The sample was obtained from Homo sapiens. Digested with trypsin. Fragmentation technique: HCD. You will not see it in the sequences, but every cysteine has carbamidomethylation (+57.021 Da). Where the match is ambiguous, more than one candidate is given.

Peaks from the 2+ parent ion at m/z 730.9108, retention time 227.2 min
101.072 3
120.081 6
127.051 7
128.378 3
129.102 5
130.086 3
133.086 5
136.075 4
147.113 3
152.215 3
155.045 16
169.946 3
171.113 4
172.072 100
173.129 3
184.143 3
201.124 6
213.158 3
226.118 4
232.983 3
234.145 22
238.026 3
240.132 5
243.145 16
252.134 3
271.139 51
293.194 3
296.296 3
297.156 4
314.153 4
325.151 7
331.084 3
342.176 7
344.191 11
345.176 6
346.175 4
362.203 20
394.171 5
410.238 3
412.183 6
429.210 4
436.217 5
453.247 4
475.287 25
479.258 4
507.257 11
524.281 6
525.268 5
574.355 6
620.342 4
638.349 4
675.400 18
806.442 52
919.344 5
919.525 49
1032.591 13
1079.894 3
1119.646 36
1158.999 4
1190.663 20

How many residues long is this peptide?
14 residues long.

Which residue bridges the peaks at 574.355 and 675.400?
The interval measures 101.045 and matches threonine (T), residue mass 101.048.

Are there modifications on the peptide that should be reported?
Nope.

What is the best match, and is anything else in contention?
GNVASLIMTVLQSK
Confidence in the match: 0.99

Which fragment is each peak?
101.07: imm Q, 129.10: y1-H2O, 130.09: y1-NH3, 147.11: y1, 155.05: b2-NH3, 171.11: int. VA, 172.07: b2, 173.13: int. SL-CO, 201.12: int. SL, 213.16: int. VL, 234.15: y2, 243.15: a3, 271.14: b3, 325.15: b4-NH3, 342.18: b4, 344.19: y3-H2O, 345.18: y3-NH3, 362.20: y3, 412.18: b5-NH3, 429.21: b5, 475.29: y4, 524.28: b6-H2O, 525.27: b6-NH3, 574.36: y5, 638.35: b7-NH3, 675.40: y6, 806.44: y7, 919.53: y8, 1119.65: y10

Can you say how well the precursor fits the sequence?
Theoretical m/z 730.9107; mass error +0.1 ppm.

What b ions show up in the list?
b2, b3, b4 and b5.

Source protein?
Plexin-A4 (PLXNA4, Q9HCM2), residues 1384 to 1397.